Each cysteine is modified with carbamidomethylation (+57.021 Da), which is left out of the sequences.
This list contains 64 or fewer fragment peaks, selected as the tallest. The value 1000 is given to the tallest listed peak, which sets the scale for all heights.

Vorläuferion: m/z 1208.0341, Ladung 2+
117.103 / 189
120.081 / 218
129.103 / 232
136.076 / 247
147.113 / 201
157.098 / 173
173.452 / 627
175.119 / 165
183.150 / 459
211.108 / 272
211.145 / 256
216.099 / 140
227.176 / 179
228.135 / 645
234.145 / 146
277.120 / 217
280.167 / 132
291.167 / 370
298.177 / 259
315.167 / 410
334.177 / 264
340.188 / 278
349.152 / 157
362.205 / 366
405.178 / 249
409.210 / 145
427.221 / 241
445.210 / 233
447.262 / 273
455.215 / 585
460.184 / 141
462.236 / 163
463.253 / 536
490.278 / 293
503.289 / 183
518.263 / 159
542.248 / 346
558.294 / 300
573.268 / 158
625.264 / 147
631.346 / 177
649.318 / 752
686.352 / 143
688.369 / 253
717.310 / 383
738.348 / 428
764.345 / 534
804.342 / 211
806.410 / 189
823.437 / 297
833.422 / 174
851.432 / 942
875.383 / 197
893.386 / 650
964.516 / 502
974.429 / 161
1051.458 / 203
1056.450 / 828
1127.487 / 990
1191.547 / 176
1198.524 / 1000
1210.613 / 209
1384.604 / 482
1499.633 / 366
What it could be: {"VQSPIEDFDWAAYEN[Deamidated]GETAGSK": "high"}
Elemental formula: C106H151N25O40 | Precursor error: -0.6 ppm | Matched intensity: 58% | Backbone bonds with an ion: 15 of 21 | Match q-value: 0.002 | Measured neutral mass: 2414.054 Da | Residues the ladder does not order: V1-Q2, P4-F8, G16-E17
Ions assigned:
Imm-F 120.081
y1-H2O 129.103
Imm-Y 136.076
y1 147.113
int(PI-CO) 183.150
b2-NH3 211.108
int(PI) 211.145
int(QS) 216.099
b2 228.135
y2 234.145
int(SPI-H2O) 280.167
y3 291.167
int(SPI) 298.177
b3 315.167
int(PIE) 340.188
y4 362.205
int(SPIE) 427.221
int(PIED) 455.215
y5 463.253
y7 649.318
int(PIEDFD) 717.310
y8 764.345
y9-H2O 875.383
y9 893.386
y10 1056.450
y11 1127.487
y12 1198.524
y13 1384.604
y14 1499.633

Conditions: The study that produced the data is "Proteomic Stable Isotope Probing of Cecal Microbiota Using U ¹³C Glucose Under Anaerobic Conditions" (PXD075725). Proteomic stable isotope probing was used to identify active members of mouse cecal microbiota that assimilate carbon from glucose. Cecal microbiota were incubated anaerobically in deoxygenated M9 medium with 100% U-13C glucose, and proteins were analysed by metaproteomics to measure 13C incorporation. The peptides result from digestion with trypsin. Precursors were fragmented using HCD; instrument: Orbitrap Fusion Lumos.